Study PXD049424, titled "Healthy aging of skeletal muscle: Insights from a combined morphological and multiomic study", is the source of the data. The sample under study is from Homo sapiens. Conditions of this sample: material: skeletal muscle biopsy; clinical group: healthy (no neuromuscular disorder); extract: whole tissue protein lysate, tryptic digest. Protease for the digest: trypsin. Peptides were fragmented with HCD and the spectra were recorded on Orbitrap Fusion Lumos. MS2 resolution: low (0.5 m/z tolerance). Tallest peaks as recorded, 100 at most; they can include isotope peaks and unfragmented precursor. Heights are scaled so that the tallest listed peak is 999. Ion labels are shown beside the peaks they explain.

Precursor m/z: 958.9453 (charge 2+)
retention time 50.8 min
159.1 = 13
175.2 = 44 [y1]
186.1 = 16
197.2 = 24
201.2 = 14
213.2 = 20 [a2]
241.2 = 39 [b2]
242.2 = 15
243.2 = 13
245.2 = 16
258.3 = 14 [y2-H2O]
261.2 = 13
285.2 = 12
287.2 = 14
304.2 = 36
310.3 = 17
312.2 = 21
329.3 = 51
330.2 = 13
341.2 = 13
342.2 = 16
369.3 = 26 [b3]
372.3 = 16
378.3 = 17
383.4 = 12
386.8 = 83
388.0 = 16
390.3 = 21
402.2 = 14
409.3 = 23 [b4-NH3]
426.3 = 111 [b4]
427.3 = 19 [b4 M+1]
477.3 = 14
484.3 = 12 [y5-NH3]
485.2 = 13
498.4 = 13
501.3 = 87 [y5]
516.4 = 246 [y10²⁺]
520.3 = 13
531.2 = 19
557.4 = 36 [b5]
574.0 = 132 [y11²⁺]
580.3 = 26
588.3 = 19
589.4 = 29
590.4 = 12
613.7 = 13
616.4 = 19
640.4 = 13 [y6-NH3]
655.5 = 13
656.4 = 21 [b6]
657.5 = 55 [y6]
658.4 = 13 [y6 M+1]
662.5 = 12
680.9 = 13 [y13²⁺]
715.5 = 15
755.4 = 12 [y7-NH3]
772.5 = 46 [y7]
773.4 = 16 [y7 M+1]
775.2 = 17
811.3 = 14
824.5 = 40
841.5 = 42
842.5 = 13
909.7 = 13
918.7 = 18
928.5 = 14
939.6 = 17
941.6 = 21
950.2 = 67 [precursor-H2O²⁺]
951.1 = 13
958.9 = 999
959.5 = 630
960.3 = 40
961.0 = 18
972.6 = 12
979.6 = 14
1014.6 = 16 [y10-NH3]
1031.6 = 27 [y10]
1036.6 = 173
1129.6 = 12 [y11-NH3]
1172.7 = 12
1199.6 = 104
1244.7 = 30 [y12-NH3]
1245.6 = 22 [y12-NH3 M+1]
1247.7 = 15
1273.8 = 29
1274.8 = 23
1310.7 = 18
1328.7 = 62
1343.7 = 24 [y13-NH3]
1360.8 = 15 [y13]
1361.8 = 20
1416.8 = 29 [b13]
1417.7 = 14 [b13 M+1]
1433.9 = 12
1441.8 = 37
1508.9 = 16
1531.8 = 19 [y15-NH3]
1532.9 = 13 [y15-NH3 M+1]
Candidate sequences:
  [Formyl]-VLQGMVDDGSDDRPAGTR: 0.90
PTMs: formylation on the N-terminus; Protein: PDZ and LIM domain protein 3 (PDLIM3, Q53GG5); Residues: 255-272; Observed mass: 1915.876 Da